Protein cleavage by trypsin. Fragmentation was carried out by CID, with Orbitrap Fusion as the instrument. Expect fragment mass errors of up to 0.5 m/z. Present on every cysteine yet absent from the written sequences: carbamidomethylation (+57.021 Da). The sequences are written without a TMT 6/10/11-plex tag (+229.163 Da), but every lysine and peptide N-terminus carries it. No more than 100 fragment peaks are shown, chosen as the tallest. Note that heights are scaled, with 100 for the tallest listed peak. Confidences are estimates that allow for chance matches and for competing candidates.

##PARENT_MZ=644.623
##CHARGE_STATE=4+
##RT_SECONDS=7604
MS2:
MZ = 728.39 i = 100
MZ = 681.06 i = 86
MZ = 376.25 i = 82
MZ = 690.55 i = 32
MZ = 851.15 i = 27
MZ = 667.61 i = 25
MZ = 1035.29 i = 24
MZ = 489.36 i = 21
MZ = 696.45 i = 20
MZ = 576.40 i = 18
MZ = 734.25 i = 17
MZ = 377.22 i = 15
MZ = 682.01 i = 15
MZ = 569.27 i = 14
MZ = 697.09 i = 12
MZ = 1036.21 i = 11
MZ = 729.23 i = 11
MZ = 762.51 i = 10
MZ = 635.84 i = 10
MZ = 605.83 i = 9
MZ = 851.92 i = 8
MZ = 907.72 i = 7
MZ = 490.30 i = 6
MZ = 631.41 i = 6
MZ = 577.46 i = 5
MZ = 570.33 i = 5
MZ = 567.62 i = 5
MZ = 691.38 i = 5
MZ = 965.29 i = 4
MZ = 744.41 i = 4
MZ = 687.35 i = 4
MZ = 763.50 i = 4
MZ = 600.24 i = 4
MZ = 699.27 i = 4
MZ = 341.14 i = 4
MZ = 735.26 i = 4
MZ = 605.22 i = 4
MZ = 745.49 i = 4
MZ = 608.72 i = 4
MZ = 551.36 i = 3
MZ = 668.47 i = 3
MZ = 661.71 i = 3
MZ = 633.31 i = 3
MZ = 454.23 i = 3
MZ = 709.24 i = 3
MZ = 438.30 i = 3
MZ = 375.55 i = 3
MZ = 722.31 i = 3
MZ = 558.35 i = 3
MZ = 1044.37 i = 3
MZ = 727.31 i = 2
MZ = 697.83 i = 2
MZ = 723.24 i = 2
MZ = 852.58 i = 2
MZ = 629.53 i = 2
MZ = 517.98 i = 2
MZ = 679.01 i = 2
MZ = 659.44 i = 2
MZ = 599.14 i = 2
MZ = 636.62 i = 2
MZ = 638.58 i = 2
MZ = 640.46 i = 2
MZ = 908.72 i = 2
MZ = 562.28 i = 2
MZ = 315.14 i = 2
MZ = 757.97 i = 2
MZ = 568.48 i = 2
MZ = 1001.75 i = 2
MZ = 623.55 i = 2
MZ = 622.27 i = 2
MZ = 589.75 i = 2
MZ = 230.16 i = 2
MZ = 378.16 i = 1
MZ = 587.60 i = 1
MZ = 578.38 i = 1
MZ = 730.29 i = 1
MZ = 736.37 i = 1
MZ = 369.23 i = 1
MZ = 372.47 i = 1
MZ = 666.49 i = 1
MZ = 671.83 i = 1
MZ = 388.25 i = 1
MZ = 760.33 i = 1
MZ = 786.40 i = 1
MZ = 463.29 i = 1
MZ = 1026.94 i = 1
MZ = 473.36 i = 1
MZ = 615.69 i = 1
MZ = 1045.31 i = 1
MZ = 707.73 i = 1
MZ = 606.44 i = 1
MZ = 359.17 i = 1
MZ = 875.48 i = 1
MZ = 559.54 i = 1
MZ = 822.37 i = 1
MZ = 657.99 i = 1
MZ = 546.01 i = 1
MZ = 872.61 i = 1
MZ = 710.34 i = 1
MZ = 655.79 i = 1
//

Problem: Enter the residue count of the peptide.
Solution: 18 residues.

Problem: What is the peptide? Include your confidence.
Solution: {"KQGFDLNVPGGEIDASLK": 0.99}

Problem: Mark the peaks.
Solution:
y1: 376.25
y1+i: 377.22
y2: 489.36
y2+i: 490.30
y3-H2O: 558.35
y3-H2O+i: 559.54
y3: 576.40
y3+i: 577.46
b8(2+): 681.06
y5: 762.51
y5+i: 763.50
b12(2+): 851.15
b13(2+): 907.72
b16-H2O(2+): 1035.29

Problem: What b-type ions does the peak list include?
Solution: b8, b12 and b13.

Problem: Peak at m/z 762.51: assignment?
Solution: m/z: 762.51 | Ion: y5 | Description: the last 5 residues (DASLK), charge 1+

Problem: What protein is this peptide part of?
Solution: Neuroblast differentiation-associated protein AHNAK (AHNAK, Q09666), residues 5039 to 5056.